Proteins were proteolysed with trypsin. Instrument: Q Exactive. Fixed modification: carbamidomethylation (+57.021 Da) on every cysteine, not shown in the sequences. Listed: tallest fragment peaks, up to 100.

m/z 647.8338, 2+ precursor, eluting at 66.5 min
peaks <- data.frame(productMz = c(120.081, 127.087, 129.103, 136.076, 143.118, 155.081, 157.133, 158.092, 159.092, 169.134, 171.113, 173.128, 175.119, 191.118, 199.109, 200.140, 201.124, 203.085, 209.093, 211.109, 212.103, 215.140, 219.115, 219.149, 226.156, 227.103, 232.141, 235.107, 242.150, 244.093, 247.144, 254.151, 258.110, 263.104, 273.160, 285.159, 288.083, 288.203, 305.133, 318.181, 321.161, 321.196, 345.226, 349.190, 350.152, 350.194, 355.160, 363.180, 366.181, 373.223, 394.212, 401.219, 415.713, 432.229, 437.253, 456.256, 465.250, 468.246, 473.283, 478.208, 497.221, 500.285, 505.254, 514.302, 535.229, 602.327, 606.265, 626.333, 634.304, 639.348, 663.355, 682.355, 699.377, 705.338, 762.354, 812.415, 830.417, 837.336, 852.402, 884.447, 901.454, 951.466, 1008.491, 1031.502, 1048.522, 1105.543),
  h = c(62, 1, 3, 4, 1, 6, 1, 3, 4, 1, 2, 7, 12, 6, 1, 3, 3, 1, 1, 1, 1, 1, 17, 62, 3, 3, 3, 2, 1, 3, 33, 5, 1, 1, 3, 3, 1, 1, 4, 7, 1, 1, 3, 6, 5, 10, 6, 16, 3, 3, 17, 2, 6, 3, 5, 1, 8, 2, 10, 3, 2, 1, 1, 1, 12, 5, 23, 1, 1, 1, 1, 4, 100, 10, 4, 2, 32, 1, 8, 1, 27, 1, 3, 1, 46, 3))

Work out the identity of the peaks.
175.119: y1+ +R | 232.141: y2+ +G | 345.226: y3+ +L | 473.283: y4+ +Q | 602.327: y5+ +E | 699.377: y6+ +P | 350.194: y6++ | 830.417: y7+ +M | 415.713: y7++ | 901.454: y8+ +A | 1048.522: y9+ +F | 247.144: b2+ +FV | 394.212: b3+ +F | 465.250: b4+ +A | 158.092: y1-NH3+ | 456.256: y4-NH3+ | 682.355: y6-NH3+ | 812.415: y7-H2O+ | 1031.502: y9-NH3+ | 219.149: a2+ | 437.253: a4+ | 143.118: LG-CO internal | 171.113: LG internal | 191.118: FA-CO internal | 199.109: PE-CO internal | 203.085: AM internal | 209.093: PE-H2O internal | 219.115: FA internal | 227.103: PE internal | 242.150: QL internal | 258.110: EQ internal | 318.181: VFA internal | 350.152: FAM internal | 355.160: PEQ internal | 468.246: PEQL internal | 120.081: imm F

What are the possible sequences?
FVFAMPEQLGR (99%)

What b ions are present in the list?
b2, b3 and b4.

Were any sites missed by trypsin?
No.